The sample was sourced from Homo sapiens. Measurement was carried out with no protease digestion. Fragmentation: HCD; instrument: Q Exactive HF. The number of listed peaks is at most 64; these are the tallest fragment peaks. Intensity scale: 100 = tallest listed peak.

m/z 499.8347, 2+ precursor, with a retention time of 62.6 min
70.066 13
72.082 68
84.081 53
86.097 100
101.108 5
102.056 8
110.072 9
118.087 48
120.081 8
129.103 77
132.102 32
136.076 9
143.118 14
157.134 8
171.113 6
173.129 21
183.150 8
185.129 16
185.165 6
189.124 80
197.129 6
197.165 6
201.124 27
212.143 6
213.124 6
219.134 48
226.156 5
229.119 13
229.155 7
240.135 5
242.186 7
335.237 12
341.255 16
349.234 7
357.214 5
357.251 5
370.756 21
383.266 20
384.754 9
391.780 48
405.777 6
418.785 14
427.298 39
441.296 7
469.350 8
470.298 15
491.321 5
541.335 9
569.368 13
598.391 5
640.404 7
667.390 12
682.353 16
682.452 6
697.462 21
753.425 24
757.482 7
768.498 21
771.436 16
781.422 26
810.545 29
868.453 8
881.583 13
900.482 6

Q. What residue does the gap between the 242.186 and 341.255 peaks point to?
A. That is a gap of 99.069, so it matches valine (V) (residue mass 99.068).

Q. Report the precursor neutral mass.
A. 997.655 Da, which is the difference m/z − 1.00728 multiplied by 2.

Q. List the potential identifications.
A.
- KLVKEVIAV: very strong

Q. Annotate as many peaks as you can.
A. 118.087 y1+ +V; 189.124 y2+ +A; 757.482 y7+; 242.186 b2+ +KL; 341.255 b3+ +V; 469.350 b4+ +K; 598.391 b5+ +E; 697.462 b6+ +V; 349.234 b6++; 810.545 b7+ +I; 405.777 b7++; 881.583 b8+ +A; 441.296 b8++; 171.113 y2-H2O+; 383.266 y4-H2O+; 640.404 y6-H2O+; 101.108 a1+; 491.321 prec-NH3++; 357.214 internal VKE; 470.298 internal LVKE; 72.082 immonium V; 84.081 immonium K-NH3; 86.097 immonium L/I; 102.056 immonium E